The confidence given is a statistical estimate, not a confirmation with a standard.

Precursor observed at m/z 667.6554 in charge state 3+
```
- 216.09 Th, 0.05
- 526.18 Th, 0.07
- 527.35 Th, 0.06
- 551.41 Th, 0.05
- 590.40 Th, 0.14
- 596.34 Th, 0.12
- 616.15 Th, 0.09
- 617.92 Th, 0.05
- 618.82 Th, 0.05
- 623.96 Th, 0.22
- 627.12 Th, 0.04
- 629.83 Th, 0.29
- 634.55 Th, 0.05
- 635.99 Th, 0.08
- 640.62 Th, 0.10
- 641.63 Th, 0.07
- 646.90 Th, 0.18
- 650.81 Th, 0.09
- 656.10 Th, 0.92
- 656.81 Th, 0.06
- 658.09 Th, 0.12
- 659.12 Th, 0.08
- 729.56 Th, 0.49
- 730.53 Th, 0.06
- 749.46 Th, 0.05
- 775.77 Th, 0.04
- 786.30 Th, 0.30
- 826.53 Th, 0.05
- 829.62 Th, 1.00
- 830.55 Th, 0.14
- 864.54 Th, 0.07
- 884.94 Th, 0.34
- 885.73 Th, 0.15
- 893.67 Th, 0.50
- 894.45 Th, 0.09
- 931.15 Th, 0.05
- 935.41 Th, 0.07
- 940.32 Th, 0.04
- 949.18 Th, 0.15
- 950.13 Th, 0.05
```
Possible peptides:
- NTQSLLNTGHADDSELSAK | 99%
Mods: none
Calculated monoisotopic mass: 1999.9447 Da
Matched intensity: 47%
Backbone bonds with an ion: 8 of 18
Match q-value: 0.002
Precursor neutral mass: 1999.944 Da
Fragment matches:
```
- 216.09 Th, 0.05 <b2>
- 526.18 Th, 0.07 <b5-H2O>
- 527.35 Th, 0.06 <unassigned>
- 551.41 Th, 0.05 <unassigned>
- 590.40 Th, 0.14 <unassigned>
- 596.34 Th, 0.12 <y17^3>
- 616.15 Th, 0.09 <unassigned>
- 617.92 Th, 0.05 <b12-H2O^2>
- 618.82 Th, 0.05 <unassigned>
- 623.96 Th, 0.22 <unassigned>
- 627.12 Th, 0.04 <b12^2>
- 629.83 Th, 0.29 <y18^3>
- 634.55 Th, 0.05 <unassigned>
- 635.99 Th, 0.08 <unassigned>
- 640.62 Th, 0.10 <unassigned>
- 641.63 Th, 0.07 <unassigned>
- 646.90 Th, 0.18 <unassigned>
- 650.81 Th, 0.09 <unassigned>
- 656.10 Th, 0.92 <unassigned>
- 656.81 Th, 0.06 <unassigned>
- 658.09 Th, 0.12 <unassigned>
- 659.12 Th, 0.08 <unassigned>
- 729.56 Th, 0.49 <y14^2>
- 730.53 Th, 0.06 <unassigned>
- 749.46 Th, 0.05 <y7>
- 775.77 Th, 0.04 <unassigned>
- 786.30 Th, 0.30 <y15^2>
- 826.53 Th, 0.05 <unassigned>
- 829.62 Th, 1.00 <y16^2>
- 830.55 Th, 0.14 <unassigned>
- 864.54 Th, 0.07 <y8>
- 884.94 Th, 0.34 <unassigned>
- 885.73 Th, 0.15 <unassigned>
- 893.67 Th, 0.50 <y17^2>
- 894.45 Th, 0.09 <unassigned>
- 931.15 Th, 0.05 <unassigned>
- 935.41 Th, 0.07 <y9>
- 940.32 Th, 0.04 <unassigned>
- 949.18 Th, 0.15 <unassigned>
- 950.13 Th, 0.05 <unassigned>
```

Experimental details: Species listed for the study: Bathymodiolus thermophilus and Bathymodiolus azoricus. The sample: material: gill tissue. The enzyme used for digestion was trypsin. Low-resolution MS/MS; allow 0.5 m/z on fragment masses.